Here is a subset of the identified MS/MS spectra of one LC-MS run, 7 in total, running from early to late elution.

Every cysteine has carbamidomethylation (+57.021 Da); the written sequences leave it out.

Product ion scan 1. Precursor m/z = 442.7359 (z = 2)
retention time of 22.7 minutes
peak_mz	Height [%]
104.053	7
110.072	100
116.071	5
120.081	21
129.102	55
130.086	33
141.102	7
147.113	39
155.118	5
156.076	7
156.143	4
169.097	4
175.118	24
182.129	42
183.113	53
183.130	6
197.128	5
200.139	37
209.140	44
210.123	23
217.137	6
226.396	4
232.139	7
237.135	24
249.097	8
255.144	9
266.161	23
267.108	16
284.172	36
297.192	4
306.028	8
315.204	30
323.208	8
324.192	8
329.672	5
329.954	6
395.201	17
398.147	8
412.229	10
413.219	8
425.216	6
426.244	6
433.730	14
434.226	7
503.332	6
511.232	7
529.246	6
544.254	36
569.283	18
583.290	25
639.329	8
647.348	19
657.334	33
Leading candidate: QVLMEHK
Confidence in the match: very strong
Peak labels: imm M at 104.053, imm H at 110.072, y1-H2O at 129.102, y1-NH3 at 130.086, y1 at 147.113, a2 at 200.139, b2-H2O at 210.123, int. EH-H2O at 249.097, y2-H2O at 266.161, int. EH at 267.108, y2 at 284.172, b3-H2O at 323.208, b3-NH3 at 324.192, y3-H2O at 395.201, int. MEH at 398.147, parent-H2O++ at 433.730, parent-NH3++ at 434.226, int. LMEH at 511.232, y4 at 544.254, b5-H2O at 583.290, y5-H2O at 639.329, y5 at 657.334

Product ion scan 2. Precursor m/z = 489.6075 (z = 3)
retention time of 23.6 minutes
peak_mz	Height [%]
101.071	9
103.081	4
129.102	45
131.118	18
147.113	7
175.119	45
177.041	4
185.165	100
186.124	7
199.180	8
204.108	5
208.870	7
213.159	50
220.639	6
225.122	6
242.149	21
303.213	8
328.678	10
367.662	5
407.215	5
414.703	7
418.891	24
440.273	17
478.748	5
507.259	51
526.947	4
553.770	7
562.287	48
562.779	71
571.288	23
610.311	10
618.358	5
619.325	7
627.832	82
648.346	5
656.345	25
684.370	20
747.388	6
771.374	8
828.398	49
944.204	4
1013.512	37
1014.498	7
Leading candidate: VLLQGKGDSEHKR
Confidence in the match: very strong
Peak labels: imm Q at 101.071, y1 at 175.119, a2 at 185.165, int. GK at 186.124, b2 at 213.159, y3++ at 220.639, int. LQ at 242.149, y2 at 303.213, y5++ at 328.678, y7++ at 414.703, y11+++ at 418.891, y3 at 440.273, y8++ at 478.748, y9++ at 507.259, y10-H2O++ at 562.287, y10-NH3++ at 562.779, y10++ at 571.288, y11++ at 627.832, y5 at 656.345, y12++ at 684.370, y6 at 771.374, y7 at 828.398, y9 at 1013.512

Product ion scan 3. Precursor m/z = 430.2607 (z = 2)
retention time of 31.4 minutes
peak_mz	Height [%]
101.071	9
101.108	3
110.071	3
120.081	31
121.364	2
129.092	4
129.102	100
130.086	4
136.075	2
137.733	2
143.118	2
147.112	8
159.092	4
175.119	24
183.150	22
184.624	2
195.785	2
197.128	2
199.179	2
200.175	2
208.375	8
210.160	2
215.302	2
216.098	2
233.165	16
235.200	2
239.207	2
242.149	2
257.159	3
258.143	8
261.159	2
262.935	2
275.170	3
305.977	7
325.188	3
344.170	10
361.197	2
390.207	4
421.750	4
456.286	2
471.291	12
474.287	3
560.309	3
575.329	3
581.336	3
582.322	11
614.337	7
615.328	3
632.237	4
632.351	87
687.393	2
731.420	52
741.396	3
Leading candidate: KVGTLWR
Confidence in the match: very strong
Peak labels: a1 at 101.108, imm W at 159.092, y1 at 175.119, a2 at 200.175, b2-H2O at 210.160, int. VGT at 258.143, y2-NH3 at 344.170, y2 at 361.197, parent-NH3++ at 421.750, y3 at 474.287, y4 at 575.329, y5-H2O at 614.337, y5-NH3 at 615.328, y5 at 632.351, y6 at 731.420

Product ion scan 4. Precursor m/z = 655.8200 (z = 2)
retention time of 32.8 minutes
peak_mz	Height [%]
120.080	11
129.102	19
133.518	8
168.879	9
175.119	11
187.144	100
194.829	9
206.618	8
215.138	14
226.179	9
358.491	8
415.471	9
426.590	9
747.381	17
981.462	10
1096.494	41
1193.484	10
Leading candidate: TIDSFTQNQTR
Confidence in the match: strong
Peak labels: imm F at 120.080, y1 at 175.119, a2 at 187.144, b2 at 215.138, y6 at 747.381, y8 at 981.462, y9 at 1096.494

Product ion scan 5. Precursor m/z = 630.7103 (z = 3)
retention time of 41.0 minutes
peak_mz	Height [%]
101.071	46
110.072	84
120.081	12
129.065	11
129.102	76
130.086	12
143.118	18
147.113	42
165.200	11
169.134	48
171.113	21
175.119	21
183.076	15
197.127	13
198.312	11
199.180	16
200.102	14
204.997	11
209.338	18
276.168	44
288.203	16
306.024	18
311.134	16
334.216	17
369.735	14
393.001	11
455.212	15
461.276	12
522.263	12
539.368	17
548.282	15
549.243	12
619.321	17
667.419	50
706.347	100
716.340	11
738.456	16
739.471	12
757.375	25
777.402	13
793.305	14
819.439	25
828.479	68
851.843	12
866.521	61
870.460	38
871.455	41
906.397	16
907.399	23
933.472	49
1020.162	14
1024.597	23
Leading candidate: IRVGLQAQPVPDEIVKK
Confidence in the match: strong
Peak labels: imm Q at 101.071, y1-H2O at 129.102, y1-NH3 at 130.086, y1 at 147.113, b6++ at 334.216, b7++ at 369.735, int. PDEI at 455.212, b5 at 539.368, b6 at 667.419, b7 at 738.456, y7 at 828.479, b8 at 866.521, y9 at 1024.597
Likely also present: KLEEEQIILEDQNCK, 3+, precursor 630.32. Ions: y4 at 549.243, b6 at 757.375, b7 at 870.460, y7 at 906.397

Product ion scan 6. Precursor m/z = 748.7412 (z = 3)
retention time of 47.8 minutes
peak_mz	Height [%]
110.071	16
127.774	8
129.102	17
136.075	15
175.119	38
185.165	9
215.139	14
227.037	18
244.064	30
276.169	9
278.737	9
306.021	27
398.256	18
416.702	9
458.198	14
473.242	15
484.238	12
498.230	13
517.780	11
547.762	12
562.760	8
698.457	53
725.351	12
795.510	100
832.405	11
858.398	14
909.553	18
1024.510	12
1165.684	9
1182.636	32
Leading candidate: ARDDYKTLVGSENPPLTVIR
Confidence in the match: strong
Peak labels: imm Y at 136.075, y1 at 175.119, int. TL at 215.139, y7++ at 398.256, b7-H2O++ at 416.702, b4 at 458.198, b8-H2O++ at 473.242, y6 at 698.457, b13++ at 725.351, y7 at 795.510, b7-H2O at 832.405, y8 at 909.553, y11 at 1182.636

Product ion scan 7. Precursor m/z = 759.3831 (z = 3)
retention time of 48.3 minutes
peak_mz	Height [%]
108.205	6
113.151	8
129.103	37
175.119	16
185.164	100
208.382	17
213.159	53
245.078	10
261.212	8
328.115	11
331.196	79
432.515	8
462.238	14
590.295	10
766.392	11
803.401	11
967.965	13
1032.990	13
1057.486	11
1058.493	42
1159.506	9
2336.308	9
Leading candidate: VLEDNSALDKM(ox)LQNVQMPSK
Confidence in the match: strong
Peak labels: y1-H2O at 129.103, a2 at 185.164, b2 at 213.159, int. ED at 245.078, y3 at 331.196, y4 at 462.238, y5 at 590.295, y7 at 803.401, y17++ at 967.965

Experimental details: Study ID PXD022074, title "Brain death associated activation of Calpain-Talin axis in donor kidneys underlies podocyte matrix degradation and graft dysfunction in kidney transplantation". Material from Homo sapiens was analysed. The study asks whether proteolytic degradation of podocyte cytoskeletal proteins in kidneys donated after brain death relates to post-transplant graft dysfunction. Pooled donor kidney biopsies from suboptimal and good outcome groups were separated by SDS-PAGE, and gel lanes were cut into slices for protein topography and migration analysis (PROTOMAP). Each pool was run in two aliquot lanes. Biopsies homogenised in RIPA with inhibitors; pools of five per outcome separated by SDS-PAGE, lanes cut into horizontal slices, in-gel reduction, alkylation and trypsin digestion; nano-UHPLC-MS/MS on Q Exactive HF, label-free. Experimental condition: run type: fraction series; material: kidney cortex biopsy, pooled; fraction: gel slice 05. Proteolytic enzyme: trypsin. Instrument = Q Exactive HF.